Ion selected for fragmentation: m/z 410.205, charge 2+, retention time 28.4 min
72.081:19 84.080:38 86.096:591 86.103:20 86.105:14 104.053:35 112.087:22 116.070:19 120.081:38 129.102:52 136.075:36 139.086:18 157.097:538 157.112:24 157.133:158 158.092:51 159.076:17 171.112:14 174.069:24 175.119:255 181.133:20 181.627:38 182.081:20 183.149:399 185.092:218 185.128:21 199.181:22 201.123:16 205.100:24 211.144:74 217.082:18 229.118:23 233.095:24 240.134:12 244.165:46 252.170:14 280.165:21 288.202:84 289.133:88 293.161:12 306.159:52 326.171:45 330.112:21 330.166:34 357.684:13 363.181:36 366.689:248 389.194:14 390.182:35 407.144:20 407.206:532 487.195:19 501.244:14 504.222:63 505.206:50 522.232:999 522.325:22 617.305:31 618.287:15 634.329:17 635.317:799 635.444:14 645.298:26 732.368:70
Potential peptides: {"SPIDTMR": "very strong, 99%"}
PTMs: none | Formula: C33H58N10O12S | Calculated monoisotopic mass: 818.3956 Da | Neutral mass: 818.395 Da
Labelled peaks:
175.12 → y_1
306.16 → y_2
407.21 → y_3
522.23 → y_4
635.32 → y_5
732.37 → y_6
366.69 → y_6^2
185.09 → b_2
158.09 → y_1-NH3
289.13 → y_2-NH3
389.19 → y_3-H2O
390.18 → y_3-NH3
504.22 → y_4-H2O
505.21 → y_4-NH3
617.31 → y_5-H2O
618.29 → y_5-NH3
357.68 → y_6-H2O^2
280.17 → b_3-H2O
157.10 → a_2
183.15 → internal PI-CO
201.12 → internal ID-CO
205.10 → internal TM-CO
211.14 → internal PI
217.08 → internal DT
229.12 → internal ID
233.10 → internal TM
326.17 → internal PID
330.17 → internal IDT
86.10 → immonium L/I
104.05 → immonium M
112.09 → immonium R-NH3

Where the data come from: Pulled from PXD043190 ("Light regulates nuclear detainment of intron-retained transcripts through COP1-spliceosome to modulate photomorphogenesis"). The sample originates from Arabidopsis thaliana. Conditions of this sample: genotype: DCS1 overexpression (YFP tag); treatment: immunoprecipitation bait DCS1 (YFP tag). Proteins were digested with trypsin. Spectra from Orbitrap Fusion, fragmentation method HCD.